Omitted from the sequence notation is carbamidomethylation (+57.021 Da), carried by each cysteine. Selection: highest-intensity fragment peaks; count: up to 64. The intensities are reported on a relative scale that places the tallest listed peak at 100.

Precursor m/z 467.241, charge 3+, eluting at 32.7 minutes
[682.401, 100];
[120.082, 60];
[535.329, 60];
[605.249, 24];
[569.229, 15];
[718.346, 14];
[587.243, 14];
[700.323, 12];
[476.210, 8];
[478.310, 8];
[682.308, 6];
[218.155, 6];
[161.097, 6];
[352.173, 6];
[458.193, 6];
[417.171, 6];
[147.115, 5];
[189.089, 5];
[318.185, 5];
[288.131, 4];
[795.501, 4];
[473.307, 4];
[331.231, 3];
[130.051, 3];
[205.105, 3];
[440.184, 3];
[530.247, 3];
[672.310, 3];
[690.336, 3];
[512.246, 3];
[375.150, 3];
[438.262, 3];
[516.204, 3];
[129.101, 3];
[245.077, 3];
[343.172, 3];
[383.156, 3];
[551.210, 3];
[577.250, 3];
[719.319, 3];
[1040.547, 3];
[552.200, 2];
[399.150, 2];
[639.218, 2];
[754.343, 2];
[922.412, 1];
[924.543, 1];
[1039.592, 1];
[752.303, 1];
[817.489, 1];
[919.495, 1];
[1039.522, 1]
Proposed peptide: TSTADELFGFIAK, confident
Theoretical neutral mass: 1398.7031 Da
Share of listed intensity explained: 76%
Cleavages seen: 9 of 12
Peak annotations: 120.082 = imm F | 147.115 = y1 | 161.097 = a2 | 189.089 = b2 | 218.155 = y2 | 318.185 = internal-LFG | 331.231 = y3 | 458.193 = b5-H2O | 476.210 = b5 | 478.310 = y4 | 535.329 = y5 | 577.250 = a6 | 587.243 = b6-H2O | 605.249 = b6 | 682.401 = y6 | 690.336 = a7 | 700.323 = b7-H2O | 718.346 = b7 | 922.412 = b9 | 924.543 = y8

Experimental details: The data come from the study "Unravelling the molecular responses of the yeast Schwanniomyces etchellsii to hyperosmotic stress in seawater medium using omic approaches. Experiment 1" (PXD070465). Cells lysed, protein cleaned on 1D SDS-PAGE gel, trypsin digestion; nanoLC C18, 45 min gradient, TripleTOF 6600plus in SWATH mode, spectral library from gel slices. Sample details: organism: Schwanniomyces etchellsii; strain: CECT 11406; material: yeast cells. Protein cleavage by trypsin. The instrument used was TripleTOF 6600+.